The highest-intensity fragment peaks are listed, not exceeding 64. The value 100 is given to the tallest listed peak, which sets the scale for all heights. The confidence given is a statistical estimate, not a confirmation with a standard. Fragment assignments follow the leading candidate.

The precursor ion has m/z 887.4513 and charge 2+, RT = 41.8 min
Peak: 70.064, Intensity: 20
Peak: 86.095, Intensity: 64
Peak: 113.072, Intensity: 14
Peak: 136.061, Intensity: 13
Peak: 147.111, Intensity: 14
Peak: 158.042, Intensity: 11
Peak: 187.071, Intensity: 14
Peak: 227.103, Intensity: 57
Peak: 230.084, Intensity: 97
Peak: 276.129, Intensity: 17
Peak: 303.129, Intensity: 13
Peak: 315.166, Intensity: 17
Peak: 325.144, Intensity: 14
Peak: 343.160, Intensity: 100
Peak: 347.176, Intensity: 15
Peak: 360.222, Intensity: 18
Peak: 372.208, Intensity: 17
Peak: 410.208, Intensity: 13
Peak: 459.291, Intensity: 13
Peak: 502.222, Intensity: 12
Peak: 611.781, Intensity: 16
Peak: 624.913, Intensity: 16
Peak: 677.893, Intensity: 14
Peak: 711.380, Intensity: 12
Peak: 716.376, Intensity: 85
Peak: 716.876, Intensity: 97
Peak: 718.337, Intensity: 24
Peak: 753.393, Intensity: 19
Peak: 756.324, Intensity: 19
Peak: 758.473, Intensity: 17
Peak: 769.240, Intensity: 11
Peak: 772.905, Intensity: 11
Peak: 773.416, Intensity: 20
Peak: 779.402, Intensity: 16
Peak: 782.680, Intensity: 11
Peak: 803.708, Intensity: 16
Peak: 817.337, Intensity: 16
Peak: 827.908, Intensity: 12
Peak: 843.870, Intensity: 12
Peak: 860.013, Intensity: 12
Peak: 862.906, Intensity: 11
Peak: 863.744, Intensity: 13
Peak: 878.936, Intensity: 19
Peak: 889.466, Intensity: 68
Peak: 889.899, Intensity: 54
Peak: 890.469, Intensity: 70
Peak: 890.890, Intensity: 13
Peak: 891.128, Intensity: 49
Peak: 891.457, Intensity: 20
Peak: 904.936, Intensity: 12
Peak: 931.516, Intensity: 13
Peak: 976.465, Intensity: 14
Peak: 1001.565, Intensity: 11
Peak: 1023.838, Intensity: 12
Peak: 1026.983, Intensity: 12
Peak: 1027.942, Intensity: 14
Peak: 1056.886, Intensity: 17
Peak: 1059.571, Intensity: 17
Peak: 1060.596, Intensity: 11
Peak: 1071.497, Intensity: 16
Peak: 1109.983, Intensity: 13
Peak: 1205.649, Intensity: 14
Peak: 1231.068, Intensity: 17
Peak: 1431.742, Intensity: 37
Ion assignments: 147.111 y1 | 360.222 y3 | 459.291 y4 | 758.473 y7 | 1001.565 y10 | 1205.649 y12 | 1431.742 y14 | 716.376 y14^2 | 343.160 b3 | 756.324 b7-NH3 | 315.166 a3 | 878.936 parent-NH3^2 | 70.064 P immonium | 86.095 L/I immonium | 716.876 y14^2 13C
Assignment: NDIPEFGAGDTVVVNVK (0.99)
Molecular formula: C78H124N20O27 | Precursor mass error: -3.6 ppm | Matched intensity: 35% | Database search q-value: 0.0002

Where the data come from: The sample analysed here came from Methylotuvimicrobium alcaliphilum 20Z. Recorded for this sample: material: cells; medium: Pi medium with methane. Digestion was done with trypsin. The mass spectrometer was 6550 iFunnel Q-TOF LC/MS.